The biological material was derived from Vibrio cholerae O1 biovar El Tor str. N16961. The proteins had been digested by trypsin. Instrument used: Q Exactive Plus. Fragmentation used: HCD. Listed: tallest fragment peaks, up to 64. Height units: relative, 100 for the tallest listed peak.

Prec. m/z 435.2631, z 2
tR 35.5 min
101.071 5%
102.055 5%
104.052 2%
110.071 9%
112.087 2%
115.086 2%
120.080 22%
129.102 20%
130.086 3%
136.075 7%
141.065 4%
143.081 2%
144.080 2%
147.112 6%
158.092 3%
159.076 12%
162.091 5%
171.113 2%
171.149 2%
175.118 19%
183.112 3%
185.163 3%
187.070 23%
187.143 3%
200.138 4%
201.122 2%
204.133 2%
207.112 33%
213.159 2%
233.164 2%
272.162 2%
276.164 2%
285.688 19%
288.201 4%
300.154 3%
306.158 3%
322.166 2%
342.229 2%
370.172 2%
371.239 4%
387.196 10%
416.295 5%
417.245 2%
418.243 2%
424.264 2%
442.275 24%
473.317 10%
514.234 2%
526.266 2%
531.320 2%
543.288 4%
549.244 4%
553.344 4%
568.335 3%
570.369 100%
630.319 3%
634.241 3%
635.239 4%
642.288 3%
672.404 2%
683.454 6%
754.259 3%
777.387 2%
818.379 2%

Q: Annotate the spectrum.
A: y1+ 147.112; y3+ 416.295; y4+ 473.317; y5+ 570.369; y5++ 285.688; y6+ 683.454; y6++ 342.229; b2+ 187.070; b3+ 300.154; y1-H2O+ 129.102; y1-NH3+ 130.086; y5-NH3+ 553.344; a2+ 159.076; a3+ 272.162; internal-GL 171.113; internal-PGLR 424.264; E immonium 102.055; R-NH3 immonium 112.087

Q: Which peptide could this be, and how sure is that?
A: GEIPGLRK (99%)

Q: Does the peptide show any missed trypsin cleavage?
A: 1: after R7.

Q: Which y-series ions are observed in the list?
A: y1, y3, y4, y5 and y6.